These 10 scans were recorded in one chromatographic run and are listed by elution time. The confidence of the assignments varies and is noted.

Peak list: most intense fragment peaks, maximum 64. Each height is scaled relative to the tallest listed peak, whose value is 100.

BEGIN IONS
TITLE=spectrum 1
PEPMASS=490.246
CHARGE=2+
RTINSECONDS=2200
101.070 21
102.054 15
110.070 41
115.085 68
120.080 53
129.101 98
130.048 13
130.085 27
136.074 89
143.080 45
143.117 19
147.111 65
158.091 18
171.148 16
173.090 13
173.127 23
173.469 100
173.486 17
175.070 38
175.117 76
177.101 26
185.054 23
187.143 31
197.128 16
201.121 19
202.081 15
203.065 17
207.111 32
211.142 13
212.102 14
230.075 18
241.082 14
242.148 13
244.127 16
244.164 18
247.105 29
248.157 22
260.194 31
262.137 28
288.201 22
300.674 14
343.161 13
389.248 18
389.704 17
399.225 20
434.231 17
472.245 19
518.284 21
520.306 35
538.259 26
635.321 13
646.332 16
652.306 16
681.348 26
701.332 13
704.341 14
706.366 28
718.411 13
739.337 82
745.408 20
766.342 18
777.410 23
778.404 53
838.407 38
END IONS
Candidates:
1. SNPYETIR 99%
Elemental formula: C42H66N12O15
Theoretical neutral mass: 978.4771 Da
Explained intensity: 21%
Precursor neutral mass: 978.477 Da
Annotated peaks: Imm-Y 136.074 | y1 175.117 | y6 778.404 | y5 681.348 | b2-NH3 185.054 | y2 288.201 | y4 518.284 | y3 389.248 | y1-NH3 158.091 | y6²⁺ 389.704 | b2 202.081 | Imm-E 102.054

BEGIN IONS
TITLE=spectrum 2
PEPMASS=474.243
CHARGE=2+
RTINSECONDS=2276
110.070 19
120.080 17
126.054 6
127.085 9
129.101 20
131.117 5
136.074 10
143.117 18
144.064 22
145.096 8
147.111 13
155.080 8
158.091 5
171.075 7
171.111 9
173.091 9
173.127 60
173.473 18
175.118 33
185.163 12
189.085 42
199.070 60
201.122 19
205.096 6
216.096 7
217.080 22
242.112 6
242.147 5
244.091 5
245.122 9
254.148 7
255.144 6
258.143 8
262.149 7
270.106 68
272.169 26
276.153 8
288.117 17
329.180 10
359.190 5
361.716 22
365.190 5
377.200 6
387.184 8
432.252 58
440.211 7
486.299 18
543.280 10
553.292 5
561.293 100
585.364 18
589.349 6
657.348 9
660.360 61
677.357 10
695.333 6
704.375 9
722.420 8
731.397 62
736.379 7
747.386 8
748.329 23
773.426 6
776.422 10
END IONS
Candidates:
1. DTAVEGLSR 99%
Elemental formula: C38H66N12O16
Theoretical neutral mass: 946.4720 Da
Explained intensity: 62%
Precursor neutral mass: 946.471 Da
Annotated peaks: y5 561.293 | b3-H2O 270.106 | y7 731.397 | y6 660.360 | internal-LS-CO 173.127 | b2-H2O 199.070 | y4 432.252 | a2 189.085 | y1 175.118 | b2 217.080 | internal-LS 201.122 | internal-AV-CO 143.117 | b3 288.117 | y5-H2O 543.280 | internal-TA 173.091 | y2-NH3 245.122 | internal-AV 171.111 | internal-TA-H2O 155.080 | internal-GLS 258.143 | internal-TA-CO 145.096 | b4 387.184 | y2 262.149 | a4 359.190 | y1-NH3 158.091

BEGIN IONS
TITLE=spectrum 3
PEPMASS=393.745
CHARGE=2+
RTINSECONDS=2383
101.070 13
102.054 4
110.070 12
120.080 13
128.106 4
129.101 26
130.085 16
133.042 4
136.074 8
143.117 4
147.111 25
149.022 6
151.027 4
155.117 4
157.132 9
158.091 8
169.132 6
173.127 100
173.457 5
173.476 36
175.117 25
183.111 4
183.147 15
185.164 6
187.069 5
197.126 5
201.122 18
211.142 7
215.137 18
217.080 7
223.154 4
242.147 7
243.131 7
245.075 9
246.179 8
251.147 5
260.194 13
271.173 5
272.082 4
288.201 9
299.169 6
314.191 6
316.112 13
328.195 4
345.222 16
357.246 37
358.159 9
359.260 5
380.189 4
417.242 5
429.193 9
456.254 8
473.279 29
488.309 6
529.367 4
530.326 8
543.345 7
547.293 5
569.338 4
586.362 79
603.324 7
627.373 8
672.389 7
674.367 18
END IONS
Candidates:
1. TVLQGIR 99%
Elemental formula: C34H63N11O10
Theoretical neutral mass: 785.4759 Da
Explained intensity: 42%
Precursor neutral mass: 785.475 Da
Annotated peaks: a2 173.127 | y5 586.362 | y4 473.279 | y1 175.117 | b2 201.122 | y3 345.222 | Imm-Q 101.070 | y2 288.201 | y4-NH3 456.254 | y1-NH3 158.091 | internal-LQG 299.169 | y2-NH3 271.173 | y3-NH3 328.195 | b2-H2O 183.111 | y5-NH3 569.338

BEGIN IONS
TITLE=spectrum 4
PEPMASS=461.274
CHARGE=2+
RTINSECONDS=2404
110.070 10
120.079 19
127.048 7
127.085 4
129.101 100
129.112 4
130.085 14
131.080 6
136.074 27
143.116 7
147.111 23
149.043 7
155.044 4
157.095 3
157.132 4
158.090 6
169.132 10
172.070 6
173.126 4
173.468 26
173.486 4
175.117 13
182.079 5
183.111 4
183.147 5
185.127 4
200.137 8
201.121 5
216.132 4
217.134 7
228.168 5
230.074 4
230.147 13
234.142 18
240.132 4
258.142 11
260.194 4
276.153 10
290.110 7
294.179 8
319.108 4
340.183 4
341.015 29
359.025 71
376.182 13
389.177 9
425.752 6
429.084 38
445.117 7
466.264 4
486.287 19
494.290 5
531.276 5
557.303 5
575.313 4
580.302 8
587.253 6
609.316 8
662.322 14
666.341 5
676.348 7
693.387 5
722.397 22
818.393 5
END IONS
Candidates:
1. AKLDFISK 99%
Elemental formula: C43H72N10O12
Theoretical neutral mass: 920.5331 Da
Explained intensity: 33%
Precursor neutral mass: 920.533 Da
Annotated peaks: y1-H2O 129.101 | y1 147.111 | y6 722.397 | Imm-F 120.079 | y2 234.142 | y1-NH3 130.085 | y5 609.316 | b2 200.137 | y7²⁺ 425.752 | y4 494.290 | b5-H2O 557.303 | b2-NH3 183.111 | b5 575.313 | y2-H2O 216.132

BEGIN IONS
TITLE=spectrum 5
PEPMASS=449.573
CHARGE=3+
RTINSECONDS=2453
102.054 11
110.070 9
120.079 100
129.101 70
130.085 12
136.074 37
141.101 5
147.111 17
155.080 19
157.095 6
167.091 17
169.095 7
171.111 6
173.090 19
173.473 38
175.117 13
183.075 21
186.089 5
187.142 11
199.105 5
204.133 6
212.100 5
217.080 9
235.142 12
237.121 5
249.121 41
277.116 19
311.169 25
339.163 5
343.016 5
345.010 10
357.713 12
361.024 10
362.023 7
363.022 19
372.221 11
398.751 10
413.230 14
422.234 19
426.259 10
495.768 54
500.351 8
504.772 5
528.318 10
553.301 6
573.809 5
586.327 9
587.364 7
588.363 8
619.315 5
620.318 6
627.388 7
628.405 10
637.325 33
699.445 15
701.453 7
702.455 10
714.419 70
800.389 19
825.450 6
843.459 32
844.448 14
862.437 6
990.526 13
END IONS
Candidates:
1. EAGVFESVRPAGK 99%
Elemental formula: C59H95N17O19
Theoretical neutral mass: 1345.6990 Da
Explained intensity: 57%
Precursor neutral mass: 1345.697 Da
Annotated peaks: Imm-F 120.079 | y1-H2O 129.101 | y7 714.419 | y9²⁺ 495.768 | internal-FE-CO 249.121 | y8 843.459 | b2-H2O 183.075 | internal-FE 277.116 | a2 173.090 | y8²⁺ 422.234 | y1 147.111 | y8-H2O²⁺ 413.230 | y9 990.526 | y1-NH3 130.085 | y7²⁺ 357.713 | y4 372.221 | a1 102.054 | y5 528.318 | internal-ES 217.080 | y6 627.388 | internal-PA 169.095 | y8-H2O 825.450 | y2 204.133 | internal-GV 157.095 | b4-H2O 339.163 | internal-PA-CO 141.101 | y11²⁺ 573.809

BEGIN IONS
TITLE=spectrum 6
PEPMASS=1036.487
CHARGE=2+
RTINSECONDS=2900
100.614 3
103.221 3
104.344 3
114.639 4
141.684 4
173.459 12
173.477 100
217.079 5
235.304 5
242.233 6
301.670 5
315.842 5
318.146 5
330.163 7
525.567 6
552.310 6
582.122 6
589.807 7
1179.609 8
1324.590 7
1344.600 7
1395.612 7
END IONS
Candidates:
1. SELFTVATGDGGDAHQNQPK 60%
Precursor neutral mass: 2070.959 Da
Annotated peaks: y13 1324.590 | y14 1395.612 | b3 330.163 | b2 217.079

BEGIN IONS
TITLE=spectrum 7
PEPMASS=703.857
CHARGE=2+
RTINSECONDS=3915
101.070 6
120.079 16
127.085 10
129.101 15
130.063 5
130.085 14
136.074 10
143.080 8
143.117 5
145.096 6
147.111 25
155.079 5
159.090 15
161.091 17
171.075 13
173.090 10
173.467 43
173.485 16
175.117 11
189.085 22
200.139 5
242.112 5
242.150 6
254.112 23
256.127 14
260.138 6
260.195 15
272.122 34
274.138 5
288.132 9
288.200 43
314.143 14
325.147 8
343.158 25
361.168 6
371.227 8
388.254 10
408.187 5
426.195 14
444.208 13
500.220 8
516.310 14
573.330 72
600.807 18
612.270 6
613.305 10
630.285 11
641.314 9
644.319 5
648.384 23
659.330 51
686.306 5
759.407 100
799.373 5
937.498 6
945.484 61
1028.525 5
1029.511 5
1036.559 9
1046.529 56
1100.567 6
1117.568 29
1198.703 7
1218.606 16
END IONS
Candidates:
1. TSTATWWGQQIK 99%
Elemental formula: C64H95N17O19
Theoretical neutral mass: 1405.6990 Da
Explained intensity: 66%
Precursor neutral mass: 1405.699 Da
Annotated peaks: y6 759.407 | y5 573.330 | y7 945.484 | y8 1046.529 | b3-H2O 272.122 | y9 1117.568 | y1 147.111 | b4-H2O 343.158 | b2 189.085 | y10-H2O²⁺ 600.807 | a2 161.091 | y10 1218.606 | y2 260.195 | Imm-W 159.090 | y1-H2O 129.101 | y4 516.310 | internal-GQQ 314.143 | y1-NH3 130.085 | internal-TAT-H2O 256.127 | b2-H2O 171.075 | b5-H2O 444.208 | b6-H2O 630.285 | y3 388.254 | internal-TA 173.090 | internal-TW 288.132 | internal-WGQQ 500.220 | y3-NH3 371.227 | Imm-Q 101.070 | internal-TA-CO 145.096 | b4 361.168 | internal-TW-CO 260.138 | y8-H2O 1028.525 | y8-NH3 1029.511 | internal-TAT 274.138 | y11-H2O²⁺ 644.319 | internal-TA-H2O 155.079

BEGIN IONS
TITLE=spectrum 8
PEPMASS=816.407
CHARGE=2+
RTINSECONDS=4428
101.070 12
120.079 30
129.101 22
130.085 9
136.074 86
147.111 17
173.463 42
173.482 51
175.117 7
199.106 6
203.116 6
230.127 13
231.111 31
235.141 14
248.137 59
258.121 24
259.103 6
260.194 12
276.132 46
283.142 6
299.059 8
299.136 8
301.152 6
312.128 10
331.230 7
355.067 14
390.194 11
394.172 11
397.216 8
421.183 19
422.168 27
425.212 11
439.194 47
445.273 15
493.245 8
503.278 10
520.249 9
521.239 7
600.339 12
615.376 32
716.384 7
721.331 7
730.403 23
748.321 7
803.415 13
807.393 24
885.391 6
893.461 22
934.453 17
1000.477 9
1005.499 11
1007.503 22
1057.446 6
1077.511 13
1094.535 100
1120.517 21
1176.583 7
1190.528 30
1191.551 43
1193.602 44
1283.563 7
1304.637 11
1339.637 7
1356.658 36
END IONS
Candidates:
1. QFYVSNYDGLNALK 99%
Elemental formula: C75H110N18O23
Theoretical neutral mass: 1630.7991 Da
Explained intensity: 62%
Precursor neutral mass: 1630.799 Da
Annotated peaks: y10 1094.535 | Imm-Y 136.074 | a2 248.137 | b3 439.194 | b2 276.132 | y11 1193.602 | y12 1356.658 | y6 615.376 | Imm-F 120.079 | b3-NH3 422.168 | precursor-H2O²⁺ 807.393 | b2-H2O 258.121 | y7 730.403 | y9 1007.503 | y8 893.461 | y1-H2O 129.101 | b3-H2O 421.183 | y1 147.111 | y4 445.273 | y10-NH3 1077.511 | y2 260.194 | a1 101.070 | b4-H2O 520.249 | y1-NH3 130.085 | y11-NH3 1176.583 | b4-NH3 521.239 | b11-H2O 1283.563 | y3 331.230 | y12-NH3 1339.637 | b2-NH3 259.103
Probable second peptide in the scan: AGGGSLADAMSNVINEK (2+), giving y3 390.194 | y4 503.278 | y6 716.384 | y7 803.415 | y8 934.453 | y9 1005.499 | y10 1120.517 | y11 1191.551 | y12 1304.637

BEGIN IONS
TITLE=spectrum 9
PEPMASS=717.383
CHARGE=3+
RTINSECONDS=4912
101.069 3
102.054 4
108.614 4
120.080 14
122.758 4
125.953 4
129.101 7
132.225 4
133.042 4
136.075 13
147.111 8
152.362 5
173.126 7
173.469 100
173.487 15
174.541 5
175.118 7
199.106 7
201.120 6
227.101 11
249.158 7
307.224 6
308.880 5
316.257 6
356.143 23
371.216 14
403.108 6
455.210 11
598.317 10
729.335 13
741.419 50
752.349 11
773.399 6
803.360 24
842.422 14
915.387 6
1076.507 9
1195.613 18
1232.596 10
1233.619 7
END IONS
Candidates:
1. IAQSEAELIPEEVPVEAGLR 90%
Elemental formula: C94H156N24O33
Theoretical neutral mass: 2149.1267 Da
Explained intensity: 34%
Precursor neutral mass: 2149.127 Da
Annotated peaks: y7 741.419 | internal-PEE 356.143 | y11 1195.613 | y7²⁺ 371.216 | b8 842.422 | b7 729.335 | internal-PEEV 455.210 | y11²⁺ 598.317 | y1 175.118 | Imm-E 102.054 | Imm-Q 101.069

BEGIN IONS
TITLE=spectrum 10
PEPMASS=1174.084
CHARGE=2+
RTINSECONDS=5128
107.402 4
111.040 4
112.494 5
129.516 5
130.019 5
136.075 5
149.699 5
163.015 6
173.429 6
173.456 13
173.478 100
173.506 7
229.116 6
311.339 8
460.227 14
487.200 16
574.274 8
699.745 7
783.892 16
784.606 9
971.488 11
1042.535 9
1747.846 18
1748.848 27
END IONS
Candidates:
1. EEVELPAATTTYALNGLNPGMR 60%
Precursor neutral mass: 2346.153 Da
Annotated peaks: y17+i 1748.848 | y17 1747.846 | b4 487.200 | y4 460.227 | y9 971.488 | y10 1042.535 | y5 574.274 | Imm-Y 136.075

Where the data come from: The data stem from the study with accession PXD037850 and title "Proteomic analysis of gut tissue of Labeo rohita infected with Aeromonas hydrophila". The sample under study is from Labeo rohita. The digest was prepared with trypsin. Instrument used: Orbitrap Fusion. Fragmentation used: HCD.